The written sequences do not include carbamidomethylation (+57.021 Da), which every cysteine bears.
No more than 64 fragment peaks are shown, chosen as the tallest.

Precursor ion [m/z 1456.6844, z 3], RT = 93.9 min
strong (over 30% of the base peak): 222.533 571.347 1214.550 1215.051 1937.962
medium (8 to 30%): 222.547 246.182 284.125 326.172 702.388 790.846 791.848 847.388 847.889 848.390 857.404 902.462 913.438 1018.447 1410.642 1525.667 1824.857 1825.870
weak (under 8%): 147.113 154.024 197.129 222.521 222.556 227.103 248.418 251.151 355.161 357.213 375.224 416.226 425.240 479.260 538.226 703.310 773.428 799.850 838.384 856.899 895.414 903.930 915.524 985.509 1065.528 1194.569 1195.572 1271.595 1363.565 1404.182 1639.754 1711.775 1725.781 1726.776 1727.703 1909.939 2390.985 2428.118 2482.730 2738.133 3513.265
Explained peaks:
147.113	y1+ +K
246.182	y2+ +V
375.224	y3+ +E
571.347	y5+ +PV
702.388	y6+ +M
773.428	y7+ +A
902.462	y8+ +E
1065.528	y9+ +Y
1194.569	y10+ +E
1410.642	y12+ +SE
1525.667	y13+ +D
1725.781	y15+ +SI
2428.118	y23+
1214.550	y23++
357.213	y3-H2O+
284.125	int. PEG
326.172	int. PVE
355.161	int. PEGA
425.240	int. PVEV
1195.572	y10+ M+1
1215.051	y23++ M+1
1726.776	y15+ M+1
Candidate peptides: {"HVEGTECLQASQCTLLIPEGAGGSFSIDSEEYEAMPVEVK": 0.90}
Theoretical neutral mass: 4366.9920 Da
Precursor error: +9.0 ppm
Protein: Acylglycerol kinase, mitochondrial (AGK, Q53H12)
Protein's organism: Homo sapiens
Measured neutral mass: 4367.031 Da

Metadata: Origin (species): Homo sapiens. Conditions of this sample: material: bladder tissue; method: LC-MS/MS, Q Exactive HF. Ion dissociation was performed by HCD.